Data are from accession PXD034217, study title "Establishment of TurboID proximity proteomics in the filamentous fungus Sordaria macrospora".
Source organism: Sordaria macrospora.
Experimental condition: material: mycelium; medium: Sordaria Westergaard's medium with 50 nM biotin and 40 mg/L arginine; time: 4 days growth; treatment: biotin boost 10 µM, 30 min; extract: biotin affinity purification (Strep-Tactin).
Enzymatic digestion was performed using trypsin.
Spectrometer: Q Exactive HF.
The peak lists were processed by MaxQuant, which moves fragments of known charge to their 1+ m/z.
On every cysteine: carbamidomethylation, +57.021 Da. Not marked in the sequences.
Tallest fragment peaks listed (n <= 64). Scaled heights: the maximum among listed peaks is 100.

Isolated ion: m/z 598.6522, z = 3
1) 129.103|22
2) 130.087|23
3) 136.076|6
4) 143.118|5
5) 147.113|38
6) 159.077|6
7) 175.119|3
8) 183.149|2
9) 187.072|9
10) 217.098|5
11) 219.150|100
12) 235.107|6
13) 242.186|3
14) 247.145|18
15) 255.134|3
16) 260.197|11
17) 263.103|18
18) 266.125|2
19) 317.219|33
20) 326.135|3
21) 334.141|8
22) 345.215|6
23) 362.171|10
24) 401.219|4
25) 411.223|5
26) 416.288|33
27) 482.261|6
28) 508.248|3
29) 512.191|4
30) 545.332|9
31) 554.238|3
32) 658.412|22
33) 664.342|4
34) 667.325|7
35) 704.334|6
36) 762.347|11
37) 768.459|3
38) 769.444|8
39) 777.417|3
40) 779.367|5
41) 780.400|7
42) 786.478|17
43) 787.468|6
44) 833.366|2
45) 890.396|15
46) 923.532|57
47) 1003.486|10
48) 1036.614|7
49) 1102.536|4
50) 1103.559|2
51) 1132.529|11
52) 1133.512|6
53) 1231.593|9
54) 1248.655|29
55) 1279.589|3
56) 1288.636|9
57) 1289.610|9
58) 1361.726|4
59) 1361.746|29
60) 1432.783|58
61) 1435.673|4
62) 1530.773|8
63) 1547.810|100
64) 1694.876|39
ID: VFDALN[-17.0265]DIHQLEVGIK, moderate
Precursor neutral mass: 1792.935 Da
Fragment assignments: 147.113 is y1; 260.197 is y2; 317.219 is y3; 416.288 is y4; 545.332 is y5; 658.412 is y6; 786.478 is y7; 923.532 is y8; 1036.614 is y9; 1248.655 is y11; 1361.746 is y12; 1432.783 is y13; 1547.810 is y14; 1694.876 is y15; 247.145 is b2; 362.171 is b3; 129.103 is y1-H2O; 130.087 is y1-NH3; 242.186 is y2-H2O; 768.459 is y7-H2O; 769.444 is y7-NH3; 1530.773 is y14-NH3; 219.150 is a2; 159.077 is int DA-CO; 187.072 is int DA; 235.107 is int FD-CO; 263.103 is int FD; 266.125 is int HQ; 326.135 is int LN[-17.0265]D; 334.141 is int FDA